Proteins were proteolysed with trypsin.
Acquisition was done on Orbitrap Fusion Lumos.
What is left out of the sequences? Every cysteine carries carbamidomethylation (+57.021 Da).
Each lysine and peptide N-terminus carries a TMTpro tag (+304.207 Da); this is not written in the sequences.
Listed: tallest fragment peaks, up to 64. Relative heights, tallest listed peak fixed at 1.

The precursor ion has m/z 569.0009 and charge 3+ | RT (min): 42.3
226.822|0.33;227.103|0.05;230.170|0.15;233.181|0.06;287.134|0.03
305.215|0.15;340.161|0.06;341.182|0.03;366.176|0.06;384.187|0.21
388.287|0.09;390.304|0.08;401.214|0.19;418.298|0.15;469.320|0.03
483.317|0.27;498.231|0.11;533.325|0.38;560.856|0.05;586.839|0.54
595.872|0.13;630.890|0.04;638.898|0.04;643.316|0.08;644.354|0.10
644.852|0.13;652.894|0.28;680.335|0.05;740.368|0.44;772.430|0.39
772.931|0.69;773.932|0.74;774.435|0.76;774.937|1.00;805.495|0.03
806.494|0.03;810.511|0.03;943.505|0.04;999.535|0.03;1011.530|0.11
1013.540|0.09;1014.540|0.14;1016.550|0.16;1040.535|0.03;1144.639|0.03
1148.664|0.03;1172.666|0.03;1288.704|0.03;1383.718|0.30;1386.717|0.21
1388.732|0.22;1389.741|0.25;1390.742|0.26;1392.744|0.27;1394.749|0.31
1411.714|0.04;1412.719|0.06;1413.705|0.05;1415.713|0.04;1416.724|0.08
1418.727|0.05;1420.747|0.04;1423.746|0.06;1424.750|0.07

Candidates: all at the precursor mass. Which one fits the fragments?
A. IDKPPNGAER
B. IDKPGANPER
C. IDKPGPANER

Option B: IDKPGANPER. For the b and y ions, the match counts are 8 for A, 11 for B and 8 for C.

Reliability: confident, 99%
Peaks accounted for:
y3: 401.21
y6: 643.32
y7: 740.37
y8: 1172.67
y8 2+: 586.84
y9 2+: 644.35
b1: 418.30
b2: 533.33
b3 2+: 483.32
b6 2+: 595.87
b7 2+: 652.89
y2-NH3: 287.13
y3-NH3: 384.19
y4-NH3: 498.23
a1: 390.30
int(PGAN): 340.16
intact tag: 305.22
y9 2+ M+1: 644.85